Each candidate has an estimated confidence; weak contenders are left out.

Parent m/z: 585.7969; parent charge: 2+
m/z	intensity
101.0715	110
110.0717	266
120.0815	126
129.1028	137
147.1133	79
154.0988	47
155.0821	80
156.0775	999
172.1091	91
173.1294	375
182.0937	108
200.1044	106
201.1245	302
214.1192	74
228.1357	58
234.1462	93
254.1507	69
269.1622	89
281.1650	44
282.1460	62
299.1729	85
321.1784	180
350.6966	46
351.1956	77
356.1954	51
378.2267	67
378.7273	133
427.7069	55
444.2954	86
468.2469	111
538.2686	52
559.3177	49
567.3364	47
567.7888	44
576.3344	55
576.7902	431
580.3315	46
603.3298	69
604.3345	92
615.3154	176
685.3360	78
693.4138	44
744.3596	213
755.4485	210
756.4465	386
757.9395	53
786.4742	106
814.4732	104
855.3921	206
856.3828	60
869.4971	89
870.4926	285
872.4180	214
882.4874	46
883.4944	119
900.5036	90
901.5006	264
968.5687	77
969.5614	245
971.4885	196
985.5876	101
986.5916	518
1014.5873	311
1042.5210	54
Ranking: {"QAVQEFFSSK": 0.99}
Modifications: none | Calculated mass: 1169.5717 Da | Precursor mass error: +6.5 ppm | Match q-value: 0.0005 | Observed mass: 1169.579 Da | Stretches of unproven order: none
What each peak is:
* 147.11 = y1 +K
* 234.15 = y2 +S
* 321.18 = y3 +S
* 468.25 = y4 +F
* 615.32 = y5 +F
* 744.36 = y6 +E
* 872.42 = y7 +Q
* 971.49 = y8 +V
* 1042.52 = y9 +A
* 200.10 = b2 +QA
* 299.17 = b3 +V
* 129.10 = y1-H2O
* 855.39 = y7-NH3
* 427.71 = y7-H2O++
* 182.09 = b2-H2O
* 281.17 = b3-H2O
* 282.15 = b3-NH3
* 538.27 = b5-H2O
* 685.34 = b6-H2O
* 101.07 = a1
* 172.11 = a2
* 576.79 = p-H2O++
* 120.08 = immonium F

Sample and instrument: The sample was taken from Desulfofundulus sp. TPOSR. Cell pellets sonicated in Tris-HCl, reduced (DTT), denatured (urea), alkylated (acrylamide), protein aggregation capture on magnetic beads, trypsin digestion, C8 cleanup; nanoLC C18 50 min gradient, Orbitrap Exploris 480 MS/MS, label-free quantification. The digestion used trypsin. Fragment spectra were generated by HCD and measured on Orbitrap Exploris 480.